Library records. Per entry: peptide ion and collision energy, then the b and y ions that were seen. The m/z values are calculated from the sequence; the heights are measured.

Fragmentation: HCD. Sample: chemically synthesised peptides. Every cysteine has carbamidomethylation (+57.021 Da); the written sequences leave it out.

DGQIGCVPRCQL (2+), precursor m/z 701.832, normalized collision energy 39
132.102 5 [y1]
173.056 39 [b2]
260.160 2 [y2]
301.114 63 [b3]
414.198 9 [b4]
420.191 6 [y3]
471.220 2 [b5]
576.292 5 [y4]
673.345 82 [y5]
730.319 2 [b7]
772.413 17 [y6]
932.444 18 [y7]
989.466 100 [y8]
1102.550 25 [y9]

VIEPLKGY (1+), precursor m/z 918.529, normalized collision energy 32
213.160 27 [b2]
342.202 15 [b3]
367.198 78 [y3]
439.255 13 [b4]
480.282 7 [y4]
552.339 6 [b5]
577.334 100 [y5]
680.434 3 [b6]
706.377 9 [y6]
737.456 13 [b7]

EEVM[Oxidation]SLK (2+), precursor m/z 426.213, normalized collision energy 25
147.113 36 [y1]
247.636 1 [y4++]
259.092 9 [b2]
260.197 12 [y2]
297.170 48 [y5++]
347.229 84 [y3]
494.264 100 [y4]
593.333 78 [y5]
722.375 6 [y6]

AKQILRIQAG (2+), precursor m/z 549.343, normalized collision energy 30
147.076 5 [y2]
200.139 52 [b2]
328.198 22 [b3]
441.282 16 [b4]
476.309 11 [b8++]
511.827 8 [b9++]
513.825 20 [y9++]
544.320 16 [y5]
657.404 30 [y6]
710.467 12 [b6]
770.488 56 [y7]
823.551 7 [b7]
898.547 100 [y8]

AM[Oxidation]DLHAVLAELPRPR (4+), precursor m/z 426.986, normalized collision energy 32
175.119 6 [y1]
219.080 4 [b2]
263.166 7 [y4++]
272.172 8 [y2]
292.628 12 [b5++]
319.708 43 [y5++]
328.147 3 [b6++]
334.107 8 [b3]
384.230 9 [y6++]
419.748 40 [y7++]
420.251 60 [y11+++]
457.945 9 [y12+++]
476.290 95 [y8++]
496.288 12 [y13+++]
525.326 16 [y4]
525.825 66 [y9++]
545.300 17 [y14+++]
561.343 100 [y10++]
584.250 5 [b5]
629.873 30 [y11++]
638.410 4 [y5]
655.287 4 [b6]
686.415 5 [y12++]
743.928 2 [y13++]
767.452 3 [y6]
838.489 7 [y7]
951.573 4 [y8]
1050.642 1 [y9]